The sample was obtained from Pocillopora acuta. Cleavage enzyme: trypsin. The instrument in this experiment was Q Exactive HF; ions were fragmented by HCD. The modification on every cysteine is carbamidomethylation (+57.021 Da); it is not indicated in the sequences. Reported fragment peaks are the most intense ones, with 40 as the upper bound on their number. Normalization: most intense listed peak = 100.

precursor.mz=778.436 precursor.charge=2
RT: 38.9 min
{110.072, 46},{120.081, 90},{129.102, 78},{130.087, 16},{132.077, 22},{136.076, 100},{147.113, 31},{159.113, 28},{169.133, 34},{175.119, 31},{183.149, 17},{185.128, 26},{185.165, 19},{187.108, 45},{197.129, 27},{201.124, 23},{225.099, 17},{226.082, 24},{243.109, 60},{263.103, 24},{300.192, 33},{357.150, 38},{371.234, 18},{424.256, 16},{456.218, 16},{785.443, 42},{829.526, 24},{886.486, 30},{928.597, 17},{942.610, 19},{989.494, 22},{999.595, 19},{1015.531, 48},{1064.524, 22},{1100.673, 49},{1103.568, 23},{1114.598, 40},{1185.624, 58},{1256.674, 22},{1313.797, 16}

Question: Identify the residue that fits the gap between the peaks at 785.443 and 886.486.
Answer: The spacing comes out at 101.043. That corresponds to threonine (T), residue mass 101.048.

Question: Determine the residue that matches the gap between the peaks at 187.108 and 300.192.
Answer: Here the gap is 113.084, a match for leucine or isoleucine (L/I) with its residue mass of 113.084.

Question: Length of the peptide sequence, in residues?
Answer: 15 residues long.

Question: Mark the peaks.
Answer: y1-H2O+ at 129.10; y1-NH3+ at 130.09; y1+ at 147.11; a2+ at 159.11; b2+ at 187.11; b3+ at 300.19; b5-H2O+ at 424.26; y7+ at 785.44; y8+ at 886.49; y9+ at 1015.53; y10+ at 1114.60; y12+ at 1256.67

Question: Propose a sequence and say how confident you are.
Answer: SVLAAVETPIEEGLK [very strong, 99%]

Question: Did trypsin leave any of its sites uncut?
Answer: Count: 0.